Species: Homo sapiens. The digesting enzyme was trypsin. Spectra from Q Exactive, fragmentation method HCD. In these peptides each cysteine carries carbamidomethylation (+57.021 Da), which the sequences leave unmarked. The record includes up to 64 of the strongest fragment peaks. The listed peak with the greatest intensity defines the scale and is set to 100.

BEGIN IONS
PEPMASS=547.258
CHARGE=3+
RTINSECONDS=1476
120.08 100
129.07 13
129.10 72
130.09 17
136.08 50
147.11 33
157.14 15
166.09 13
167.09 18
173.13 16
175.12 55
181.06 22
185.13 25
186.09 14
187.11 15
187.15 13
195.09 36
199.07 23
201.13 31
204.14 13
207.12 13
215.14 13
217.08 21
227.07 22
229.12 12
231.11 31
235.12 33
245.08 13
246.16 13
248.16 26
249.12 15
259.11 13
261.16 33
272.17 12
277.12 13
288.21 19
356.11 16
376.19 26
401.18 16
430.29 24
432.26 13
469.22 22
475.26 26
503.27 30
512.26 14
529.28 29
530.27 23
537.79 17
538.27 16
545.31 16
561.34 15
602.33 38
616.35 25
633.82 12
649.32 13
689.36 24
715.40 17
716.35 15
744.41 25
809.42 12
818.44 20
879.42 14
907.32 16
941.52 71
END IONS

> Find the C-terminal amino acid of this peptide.
Arginine [R].

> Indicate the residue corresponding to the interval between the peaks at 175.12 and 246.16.
The observed gap, 71.04, agrees with the residue mass of alanine (A), 71.04.

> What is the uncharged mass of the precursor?
(m/z − 1.00728) × 3 = 1638.752 Da.

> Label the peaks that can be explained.
y1 175.12, a2 217.08, b2-H2O 227.07, b2 245.08, y2 246.16, b3-H2O 356.11, y4 430.29, y5 545.31, y6 602.33, y12^2 633.82, y7 715.40, b8-H2O 907.32, y9 941.52

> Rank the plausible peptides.
EDEMGHPEIGDAIAR - confident, 99%

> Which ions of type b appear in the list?
b2.

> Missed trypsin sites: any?
The peptide contains none.

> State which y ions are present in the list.
y1, y2, y4, y5, y6, y7, y9 and y12.